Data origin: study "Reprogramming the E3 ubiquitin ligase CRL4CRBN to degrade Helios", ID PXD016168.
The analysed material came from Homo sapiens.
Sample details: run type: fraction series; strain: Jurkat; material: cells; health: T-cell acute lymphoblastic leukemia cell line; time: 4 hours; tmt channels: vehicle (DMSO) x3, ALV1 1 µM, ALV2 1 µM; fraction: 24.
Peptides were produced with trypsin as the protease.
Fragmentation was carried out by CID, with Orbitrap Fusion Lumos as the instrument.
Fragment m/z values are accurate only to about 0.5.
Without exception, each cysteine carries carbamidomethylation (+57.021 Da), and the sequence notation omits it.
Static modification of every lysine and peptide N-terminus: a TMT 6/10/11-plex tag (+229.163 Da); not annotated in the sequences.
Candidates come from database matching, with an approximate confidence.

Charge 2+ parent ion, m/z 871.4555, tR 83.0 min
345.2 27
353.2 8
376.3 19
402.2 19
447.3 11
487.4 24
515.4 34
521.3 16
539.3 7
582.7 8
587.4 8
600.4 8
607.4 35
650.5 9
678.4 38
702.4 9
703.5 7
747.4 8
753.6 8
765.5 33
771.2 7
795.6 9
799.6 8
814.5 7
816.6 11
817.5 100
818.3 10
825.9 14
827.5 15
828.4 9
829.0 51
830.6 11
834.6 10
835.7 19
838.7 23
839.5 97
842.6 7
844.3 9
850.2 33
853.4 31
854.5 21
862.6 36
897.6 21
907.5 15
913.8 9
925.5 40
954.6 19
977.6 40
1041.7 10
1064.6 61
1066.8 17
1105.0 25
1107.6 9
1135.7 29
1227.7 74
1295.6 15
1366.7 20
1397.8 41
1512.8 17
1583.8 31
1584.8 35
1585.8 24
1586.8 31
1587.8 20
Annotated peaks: 376.3 is y(1) +K; 447.3 is y(2) +A; 607.4 is y(3) +C; 817.5 is y(5) +PI; 977.6 is y(6) +C; 1064.6 is y(7) +S; 1227.7 is y(8) +Y; 1397.8 is y(10) +GI; 345.2 is b(1) +D; 402.2 is b(2) +G; 515.4 is b(3) +I; 678.4 is b(4) +Y; 765.5 is b(5) +S; 925.5 is b(6) +C; 1135.7 is b(8) +PI; 1295.6 is b(9) +C; 1366.7 is b(10) +A; 702.4 is y(4)-H2O; 799.6 is y(5)-H2O; 747.4 is b(5)-H2O; 907.5 is b(6)-H2O; 487.4 is a(3); 650.5 is a(4); 1107.6 is a(8); 862.6 is precursor-H2O++; 818.3 is y(5) isotope
Proposed peptides:
1. DGIYSCPICAK (prob. 0.99)
Theoretical neutral mass: 1740.8945 Da
Explained intensity: 52%
Backbone bonds with an ion: 9 of 10
Taxon: Homo sapiens
Stretches of unproven order: P7-I8